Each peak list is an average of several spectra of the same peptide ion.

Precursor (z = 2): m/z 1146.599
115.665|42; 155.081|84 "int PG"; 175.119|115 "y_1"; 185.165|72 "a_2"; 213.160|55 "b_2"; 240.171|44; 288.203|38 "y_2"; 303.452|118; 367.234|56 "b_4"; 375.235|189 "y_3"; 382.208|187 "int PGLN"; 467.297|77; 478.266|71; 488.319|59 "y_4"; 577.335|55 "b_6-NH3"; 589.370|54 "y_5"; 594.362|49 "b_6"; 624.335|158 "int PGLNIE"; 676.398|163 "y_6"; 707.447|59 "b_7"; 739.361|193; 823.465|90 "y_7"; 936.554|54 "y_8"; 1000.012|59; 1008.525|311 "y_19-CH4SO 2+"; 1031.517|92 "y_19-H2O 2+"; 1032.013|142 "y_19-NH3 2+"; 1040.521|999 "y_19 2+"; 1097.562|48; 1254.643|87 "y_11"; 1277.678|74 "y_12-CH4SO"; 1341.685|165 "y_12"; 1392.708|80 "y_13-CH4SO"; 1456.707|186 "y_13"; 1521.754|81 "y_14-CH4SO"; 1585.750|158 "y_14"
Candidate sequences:
1) VLPGLNIEN[Deamidated]SGNM[Oxidation]LFSTISLR | 99%
Mods: deamidation on N9 and oxidation on M13
Elemental formula: C100H166N26O33S
Theoretical neutral mass: 2291.1831 Da
Bond coverage: 15 of 20

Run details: Taxon: Escherichia coli. Ion dissociation was performed by HCD.